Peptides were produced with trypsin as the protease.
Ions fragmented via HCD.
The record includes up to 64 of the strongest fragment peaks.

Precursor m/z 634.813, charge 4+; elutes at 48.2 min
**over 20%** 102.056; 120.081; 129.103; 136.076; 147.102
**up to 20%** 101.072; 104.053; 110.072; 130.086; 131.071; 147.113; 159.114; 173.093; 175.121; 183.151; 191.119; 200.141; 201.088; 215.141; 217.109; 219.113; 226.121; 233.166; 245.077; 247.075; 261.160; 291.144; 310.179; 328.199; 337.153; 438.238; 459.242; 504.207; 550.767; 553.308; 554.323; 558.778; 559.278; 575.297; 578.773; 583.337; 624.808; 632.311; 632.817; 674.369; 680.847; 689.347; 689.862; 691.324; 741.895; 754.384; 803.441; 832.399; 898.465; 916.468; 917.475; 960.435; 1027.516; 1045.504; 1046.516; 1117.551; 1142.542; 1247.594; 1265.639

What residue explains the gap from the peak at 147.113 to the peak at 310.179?
Measured gap 163.066 versus residue mass 163.063: a match to tyrosine (Y).

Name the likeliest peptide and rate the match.
AKQPQYDEAELFAENINHGAYK
P(correct): 0.99

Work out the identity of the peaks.
101.072 = immonium Q | 102.056 = immonium E | 110.072 = immonium H | 120.081 = immonium F | 129.103 = y1-H2O | 130.086 = y1-NH3 | 136.076 = immonium Y | 147.113 = y1 | 200.141 = b2 | 310.179 = y2 | 328.199 = b3 | 438.238 = y4 | 553.308 = b5 | 558.778 = y10++ | 575.297 = y5 | 632.311 = y11++ | 689.347 = y6 | 916.468 = y8 | 960.435 = b8 | 1045.504 = y9

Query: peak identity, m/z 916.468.
The peak at m/z 916.468 is assigned to y8, which represents the last 8 residues (NINHGAYK), charge 1+.